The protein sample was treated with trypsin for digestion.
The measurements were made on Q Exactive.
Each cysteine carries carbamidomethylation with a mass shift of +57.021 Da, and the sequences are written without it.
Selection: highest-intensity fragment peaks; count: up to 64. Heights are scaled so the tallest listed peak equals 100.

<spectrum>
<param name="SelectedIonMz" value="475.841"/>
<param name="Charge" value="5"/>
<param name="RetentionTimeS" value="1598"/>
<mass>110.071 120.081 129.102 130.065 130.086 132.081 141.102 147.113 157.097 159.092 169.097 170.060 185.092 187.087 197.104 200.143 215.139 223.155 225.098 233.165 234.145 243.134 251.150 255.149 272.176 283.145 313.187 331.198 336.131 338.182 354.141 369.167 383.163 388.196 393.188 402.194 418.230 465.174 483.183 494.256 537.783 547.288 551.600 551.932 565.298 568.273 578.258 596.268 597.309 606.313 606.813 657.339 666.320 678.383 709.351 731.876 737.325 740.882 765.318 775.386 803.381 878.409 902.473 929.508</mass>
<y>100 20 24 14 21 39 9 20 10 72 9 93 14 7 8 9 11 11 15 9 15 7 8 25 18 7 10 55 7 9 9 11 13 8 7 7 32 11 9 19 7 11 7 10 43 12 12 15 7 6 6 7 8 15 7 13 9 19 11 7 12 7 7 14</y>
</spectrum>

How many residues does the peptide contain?
The peptide is 21 residues long.

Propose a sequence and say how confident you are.
WLEESHIPATHTASHIFSPSK, 0.99

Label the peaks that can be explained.
110.071 -> imm(H) | 120.081 -> imm(F) | 129.102 -> y1-H2O | 130.086 -> y1-NH3 | 141.102 -> internal-PA-CO | 147.113 -> y1 | 157.097 -> y3-H2O²⁺ | 159.092 -> imm(W) | 169.097 -> internal-PA | 185.092 -> internal-SP | 197.104 -> internal-SH-CO | 215.139 -> internal-LE-CO | 223.155 -> internal-HI-CO | 225.098 -> internal-SH | 234.145 -> y2 | 243.134 -> internal-LE | 251.150 -> internal-HI | 272.176 -> a2 | 313.187 -> y3-H2O | 331.198 -> y3 | 336.131 -> internal-ESH-H2O | 338.182 -> internal-SHI | 354.141 -> internal-ESH | 418.230 -> y4 | 483.183 -> internal-EESH | 494.256 -> y14³⁺ | 537.783 -> y10²⁺ | 547.288 -> y5-H2O | 565.298 -> y5 | 597.309 -> y11-H2O²⁺ | 606.313 -> y11²⁺ | 606.813 -> y11²⁺ M+1 | 678.383 -> y6 | 731.876 -> y14-H2O²⁺ | 740.882 -> y14²⁺ | 902.473 -> y8

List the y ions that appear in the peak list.
y1, y2, y3, y4, y5, y6, y8, y10, y11 and y14.

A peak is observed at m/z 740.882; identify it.
m/z 740.882 is y14²⁺: the last 14 residues (PATHTASHIFSPSK), charge 2+.

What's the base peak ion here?
Peak m/z 110.071 -> imm(H): the immonium ion of histidine.

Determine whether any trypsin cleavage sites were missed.
No missed sites.